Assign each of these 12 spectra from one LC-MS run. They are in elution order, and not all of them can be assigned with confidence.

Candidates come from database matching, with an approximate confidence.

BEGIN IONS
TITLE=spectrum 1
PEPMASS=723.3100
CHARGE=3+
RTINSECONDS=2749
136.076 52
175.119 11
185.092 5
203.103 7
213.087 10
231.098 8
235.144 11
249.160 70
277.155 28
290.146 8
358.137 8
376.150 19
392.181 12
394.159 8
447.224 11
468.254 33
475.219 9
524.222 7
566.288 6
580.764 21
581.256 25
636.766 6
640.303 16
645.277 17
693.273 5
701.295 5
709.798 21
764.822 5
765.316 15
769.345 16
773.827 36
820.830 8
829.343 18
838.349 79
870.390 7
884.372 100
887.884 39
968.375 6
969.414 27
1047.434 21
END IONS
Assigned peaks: 136.076 is Y immonium; 175.119 is y1; 203.103 is a2; 213.087 is b2-H2O; 231.098 is b2; 290.146 is y2; 376.150 is b3-H2O; 392.181 is int YVE; 394.159 is b3; 475.219 is b4-H2O; 636.766 is y11-NH3++; 645.277 is y11++; 709.798 is y12++; 764.822 is y13-H2O++; 765.316 is y13-NH3++; 773.827 is y13++; 829.343 is y14-H2O++; 838.349 is y14++; 887.884 is y15++; 969.414 is y16++; 1047.434 is b9-NH3
Potential peptides:
1. ETYVEQEQGENANDRN[+0.9840]DR: 0.45
2. ETYVEQEQGEN[+0.9840]ANDRNDR: 0.20
3. ETYVEQEQ[+0.9840]GENANDRNDR: 0.15
4. ETYVEQEQGENAN[+0.9840]DRNDR: 0.15

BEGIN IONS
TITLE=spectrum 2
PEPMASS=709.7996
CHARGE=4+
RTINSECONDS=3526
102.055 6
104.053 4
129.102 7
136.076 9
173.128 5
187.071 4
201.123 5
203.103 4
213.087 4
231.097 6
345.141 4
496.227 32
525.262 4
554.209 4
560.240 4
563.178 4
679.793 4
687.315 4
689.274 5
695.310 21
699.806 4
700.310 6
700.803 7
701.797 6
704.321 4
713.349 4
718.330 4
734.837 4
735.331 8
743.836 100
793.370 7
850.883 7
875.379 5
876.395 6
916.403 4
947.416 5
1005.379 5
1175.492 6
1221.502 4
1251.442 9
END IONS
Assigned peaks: 102.055 is E immonium; 104.053 is M immonium; 129.102 is y1-H2O; 187.071 is int EG; 345.141 is int SEQ; 496.227 is y14+++; 554.209 is int PPEDD; 689.274 is b7; 695.310 is y13++; 718.330 is y7; 734.837 is y14-H2O++; 743.836 is y14++; 793.370 is y15++; 850.883 is y16++; 916.403 is y17++; 1005.379 is b10; 1251.442 is b12
Potential peptides:
1. GSSEQAESDNMDVPPEDDSKEGAGEQK: 0.90
Elemental formula: C111H174N32O53S
Monoisotopic mass: 2835.1625 Da

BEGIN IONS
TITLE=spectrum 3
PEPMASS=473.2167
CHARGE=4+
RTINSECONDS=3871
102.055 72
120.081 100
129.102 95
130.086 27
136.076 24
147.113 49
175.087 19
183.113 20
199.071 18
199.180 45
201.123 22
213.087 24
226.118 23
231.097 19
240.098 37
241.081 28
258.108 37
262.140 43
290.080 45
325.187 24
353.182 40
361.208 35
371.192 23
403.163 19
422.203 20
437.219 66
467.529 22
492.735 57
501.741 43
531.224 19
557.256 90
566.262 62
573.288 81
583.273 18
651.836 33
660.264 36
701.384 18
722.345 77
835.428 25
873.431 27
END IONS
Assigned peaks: 102.055 is a1; 129.102 is y1-H2O; 130.086 is y1-NH3; 147.113 is y1; 213.087 is int PD; 240.098 is b2-H2O; 241.081 is b2-NH3; 258.108 is b2; 262.140 is y2; 290.080 is int C[+57.0215]E; 353.182 is b3-H2O; 361.208 is y3; 371.192 is b3; 403.163 is int IC[+57.0215]E; 437.219 is y8++; 492.735 is y9-H2O++; 501.741 is y9++; 531.224 is b4; 557.256 is y10-H2O++; 566.262 is y10++; 573.288 is y5; 660.264 is b5; 701.384 is y6; 873.431 is y8
Potential peptides:
1. EQIC[+57.0215]EVEEGDKPDVDK: 0.99
Elemental formula: C77H124N20O33S
Monoisotopic mass: 1888.8360 Da

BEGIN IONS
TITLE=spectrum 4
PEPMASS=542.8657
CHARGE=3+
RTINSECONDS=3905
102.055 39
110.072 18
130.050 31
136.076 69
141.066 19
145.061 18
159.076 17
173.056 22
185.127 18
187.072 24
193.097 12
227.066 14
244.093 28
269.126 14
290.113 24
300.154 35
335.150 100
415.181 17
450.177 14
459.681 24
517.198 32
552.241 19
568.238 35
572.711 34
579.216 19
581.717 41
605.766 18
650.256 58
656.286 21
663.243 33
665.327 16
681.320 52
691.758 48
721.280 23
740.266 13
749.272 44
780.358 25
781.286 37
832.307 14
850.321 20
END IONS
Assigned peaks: 102.055 is E immonium; 110.072 is H immonium; 136.076 is Y immonium; 290.113 is y4++; 335.150 is y2; 450.177 is y3; 459.681 is y7++; 517.198 is y8++; 572.711 is y9-H2O++; 579.216 is y4; 581.717 is y9++; 650.256 is y5; 663.243 is y10++; 691.758 is y11++; 740.266 is y12-NH3++
Potential peptides:
1. [+43.0058]-SNGYEDHMAEDC[+57.0215]R: 0.90
Elemental formula: C62H91N21O27S2
Monoisotopic mass: 1625.5835 Da

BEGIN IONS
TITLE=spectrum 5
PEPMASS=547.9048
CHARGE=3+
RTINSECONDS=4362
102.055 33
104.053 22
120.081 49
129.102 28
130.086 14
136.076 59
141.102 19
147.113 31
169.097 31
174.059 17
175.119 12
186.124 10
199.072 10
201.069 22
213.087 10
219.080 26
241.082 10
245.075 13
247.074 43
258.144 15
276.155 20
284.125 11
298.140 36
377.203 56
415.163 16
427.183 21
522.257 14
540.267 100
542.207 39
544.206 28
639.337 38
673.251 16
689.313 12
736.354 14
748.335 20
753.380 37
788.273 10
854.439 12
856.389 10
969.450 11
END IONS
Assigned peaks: 102.055 is E immonium; 104.053 is M immonium; 129.102 is y1-H2O; 130.086 is y1-NH3; 136.076 is Y immonium; 141.102 is int PA-CO; 147.113 is y1; 169.097 is int PA; 213.087 is int DP; 219.080 is a2; 245.075 is int ED; 247.074 is b2; 258.144 is y2-H2O; 276.155 is y2; 284.125 is int DPA; 298.140 is int PAE; 377.203 is y3; 415.163 is b4; 427.183 is int PAEE; 522.257 is y4-H2O; 540.267 is y4; 542.207 is int PAEED; 544.206 is b5; 639.337 is y5; 673.251 is b6; 689.313 is y12-H2O++; 736.354 is y6-NH3; 753.380 is y6; 788.273 is b7; 969.450 is y8
Potential peptides:
1. MDPAEEDTNVYTEK: 0.99
Elemental formula: C68H104N16O29S
Monoisotopic mass: 1640.6876 Da

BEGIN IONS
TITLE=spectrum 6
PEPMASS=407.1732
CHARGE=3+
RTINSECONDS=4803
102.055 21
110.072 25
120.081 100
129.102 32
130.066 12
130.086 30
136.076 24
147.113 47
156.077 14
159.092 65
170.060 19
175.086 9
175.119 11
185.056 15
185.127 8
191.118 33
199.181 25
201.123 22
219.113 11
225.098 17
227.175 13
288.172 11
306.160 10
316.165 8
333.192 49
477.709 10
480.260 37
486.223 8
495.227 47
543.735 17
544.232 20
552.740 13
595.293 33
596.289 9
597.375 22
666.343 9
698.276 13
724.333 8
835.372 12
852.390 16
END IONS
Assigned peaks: 102.055 is E immonium; 110.072 is H immonium; 120.081 is F immonium; 129.102 is y1-H2O; 130.086 is y1-NH3; 147.113 is y1; 159.092 is W immonium; 316.165 is y2-NH3; 333.192 is y2; 480.260 is y3; 486.223 is y7-H2O++; 495.227 is y7++; 543.735 is y8-H2O++; 544.232 is y8-NH3++; 552.740 is y8++; 724.333 is y5; 852.390 is y6
Potential peptides:
1. N[+0.9840]DHQEDFWK: 0.99
Elemental formula: C54H70N14O19
Monoisotopic mass: 1218.4942 Da

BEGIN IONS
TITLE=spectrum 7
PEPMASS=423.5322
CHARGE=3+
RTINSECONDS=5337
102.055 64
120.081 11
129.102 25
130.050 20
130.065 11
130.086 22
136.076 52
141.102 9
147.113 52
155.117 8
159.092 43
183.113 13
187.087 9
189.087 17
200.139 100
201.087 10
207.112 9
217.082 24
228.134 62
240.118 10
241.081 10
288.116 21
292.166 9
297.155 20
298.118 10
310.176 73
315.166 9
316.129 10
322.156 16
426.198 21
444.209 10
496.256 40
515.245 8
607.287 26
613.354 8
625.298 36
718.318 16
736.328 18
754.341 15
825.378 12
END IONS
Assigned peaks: 102.055 is E immonium; 129.102 is y1-H2O; 130.086 is y1-NH3; 136.076 is Y immonium; 147.113 is y1; 159.092 is W immonium; 189.087 is int SE-CO; 200.139 is a2; 201.087 is int EA; 217.082 is int SE; 228.134 is b2; 240.118 is y3-NH3++; 292.166 is y2-H2O; 297.155 is b3-H2O; 298.118 is int EW-H2O; 310.176 is y2; 315.166 is b3; 316.129 is int EW; 426.198 is b4-H2O; 444.209 is b4; 496.256 is y3; 515.245 is b5; 607.287 is y4-H2O; 625.298 is y4; 736.328 is y5-H2O; 754.341 is y5; 825.378 is y6
Potential peptides:
1. NISEAEEWYK: 0.99
Elemental formula: C57H81N13O20
Monoisotopic mass: 1267.5721 Da

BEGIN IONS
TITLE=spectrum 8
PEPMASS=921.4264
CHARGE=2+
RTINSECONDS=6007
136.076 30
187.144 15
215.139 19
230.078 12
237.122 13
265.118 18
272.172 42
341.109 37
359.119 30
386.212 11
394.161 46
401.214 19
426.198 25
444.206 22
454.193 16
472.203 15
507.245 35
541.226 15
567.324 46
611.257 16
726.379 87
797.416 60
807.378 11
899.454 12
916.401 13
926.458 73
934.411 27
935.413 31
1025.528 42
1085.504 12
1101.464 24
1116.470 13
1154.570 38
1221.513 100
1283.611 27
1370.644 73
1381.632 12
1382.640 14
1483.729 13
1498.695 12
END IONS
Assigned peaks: 230.078 is int N[+0.9840]N; 272.172 is y2; 341.109 is b3-H2O; 359.119 is b3; 401.214 is y3; 444.206 is a4; 454.193 is b4-H2O; 472.203 is b4; 541.226 is b5-H2O; 726.379 is y6; 797.416 is y7; 926.458 is y8; 1025.528 is y9; 1116.470 is b10; 1154.570 is y10; 1283.611 is y11; 1370.644 is y12; 1483.729 is y13
Potential peptides:
1. EN[+0.9840]NISEEVEAPEVEPR: 0.65
2. ENN[+0.9840]ISEEVEAPEVEPR: 0.35

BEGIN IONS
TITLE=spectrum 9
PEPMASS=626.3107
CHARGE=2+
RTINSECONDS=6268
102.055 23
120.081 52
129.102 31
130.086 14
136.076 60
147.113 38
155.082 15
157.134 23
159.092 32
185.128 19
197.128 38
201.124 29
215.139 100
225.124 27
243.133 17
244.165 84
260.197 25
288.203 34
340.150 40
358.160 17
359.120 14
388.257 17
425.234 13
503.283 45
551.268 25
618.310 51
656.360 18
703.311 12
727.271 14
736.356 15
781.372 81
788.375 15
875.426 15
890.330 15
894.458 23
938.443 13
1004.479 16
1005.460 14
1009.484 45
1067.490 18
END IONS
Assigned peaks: 102.055 is a1; 129.102 is y1-H2O; 130.086 is y1-NH3; 136.076 is Y immonium; 147.113 is y1; 215.139 is a2; 225.124 is b2-H2O; 243.133 is b2; 260.197 is y2; 340.150 is b3-H2O; 358.160 is b3; 359.120 is int DN[+0.9840]Q; 388.257 is y3; 503.283 is y4; 618.310 is y5; 781.372 is y6; 894.458 is y7; 1009.484 is y8
Potential peptides:
1. ELDLYDN[+0.9840]QIK: 0.90
2. ELDLYDNQ[+0.9840]IK: 0.05
Elemental formula: C55H86N12O21
Monoisotopic mass: 1250.6030 Da

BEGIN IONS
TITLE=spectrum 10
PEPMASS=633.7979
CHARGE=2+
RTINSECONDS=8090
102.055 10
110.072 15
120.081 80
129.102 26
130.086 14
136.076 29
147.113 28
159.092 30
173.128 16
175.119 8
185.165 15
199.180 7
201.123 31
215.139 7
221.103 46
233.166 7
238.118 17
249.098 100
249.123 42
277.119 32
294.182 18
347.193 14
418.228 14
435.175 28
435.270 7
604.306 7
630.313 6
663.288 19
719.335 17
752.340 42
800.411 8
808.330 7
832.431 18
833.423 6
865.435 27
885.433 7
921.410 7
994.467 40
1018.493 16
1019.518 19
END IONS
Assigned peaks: 102.055 is E immonium; 110.072 is H immonium; 129.102 is y1-H2O; 130.086 is y1-NH3; 147.113 is y1; 159.092 is W immonium; 221.103 is a2; 249.098 is b2; 347.193 is y3; 418.228 is y4; 435.175 is b3; 604.306 is y5; 663.288 is b5; 719.335 is y6; 832.431 is y7; 1018.493 is y8
Potential peptides:
1. [-17.0265]-QHWLDWAAEK: 0.99
Elemental formula: C60H79N15O16
Monoisotopic mass: 1265.5829 Da

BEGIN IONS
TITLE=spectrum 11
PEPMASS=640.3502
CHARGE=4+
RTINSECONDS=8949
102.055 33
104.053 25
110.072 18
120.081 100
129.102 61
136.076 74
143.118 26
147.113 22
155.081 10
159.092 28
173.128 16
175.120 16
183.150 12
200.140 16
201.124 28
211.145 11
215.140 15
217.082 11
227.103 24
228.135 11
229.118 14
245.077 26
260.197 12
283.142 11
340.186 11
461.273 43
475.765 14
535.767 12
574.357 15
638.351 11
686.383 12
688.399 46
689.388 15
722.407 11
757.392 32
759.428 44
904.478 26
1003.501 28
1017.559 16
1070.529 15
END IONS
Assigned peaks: 102.055 is E immonium; 120.081 is F immonium; 129.102 is y1-H2O; 147.113 is y1; 260.197 is y2; 461.273 is y4; 574.357 is y5; 688.399 is y6; 759.428 is y7; 904.478 is b8; 1003.501 is y9; 1017.559 is b9
Potential peptides:
1. KISELDAFLKEPALN[+0.9840]EANLSNLK: 0.85
Elemental formula: C114H188N28O38
Monoisotopic mass: 2557.3639 Da

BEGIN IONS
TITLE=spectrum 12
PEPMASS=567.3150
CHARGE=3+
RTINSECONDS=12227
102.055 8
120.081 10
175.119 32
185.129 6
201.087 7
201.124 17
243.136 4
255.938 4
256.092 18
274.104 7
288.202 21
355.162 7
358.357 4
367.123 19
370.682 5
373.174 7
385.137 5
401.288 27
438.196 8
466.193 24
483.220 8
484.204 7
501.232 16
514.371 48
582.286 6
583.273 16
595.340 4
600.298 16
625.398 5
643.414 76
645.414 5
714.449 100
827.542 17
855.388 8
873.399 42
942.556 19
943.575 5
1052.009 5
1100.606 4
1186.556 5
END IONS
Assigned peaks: 102.055 is E immonium; 175.119 is y1; 185.129 is int IA; 201.087 is int AE; 201.124 is int TV; 243.136 is int EL; 256.092 is int N[+0.9840]GT-H2O; 274.104 is int N[+0.9840]GT; 288.202 is y2; 373.174 is int N[+0.9840]GTV; 385.137 is b4-NH3; 401.288 is y3; 483.220 is b5-H2O; 484.204 is b5-NH3; 501.232 is b5; 514.371 is y4; 582.286 is b6-H2O; 583.273 is b6-NH3; 600.298 is b6; 625.398 is y5-H2O; 643.414 is y5; 714.449 is y6; 827.542 is y7; 855.388 is b9-H2O; 873.399 is b9; 942.556 is y8; 1186.556 is b12
Potential peptides:
1. QN[+0.9840]GTVVGTDIAELLLR: 0.99
Elemental formula: C73H126N20O26
Monoisotopic mass: 1698.9152 Da

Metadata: The biological material was derived from Homo sapiens. The sample: material: prostate tissue, FFPE radical prostatectomy; extract: whole cell protein extract, FASP digest; method: super-SILAC spike-in, SAX fractionation, Q Exactive. Digestion of the proteins employed trypsin. For these spectra the fragmentation method was HCD.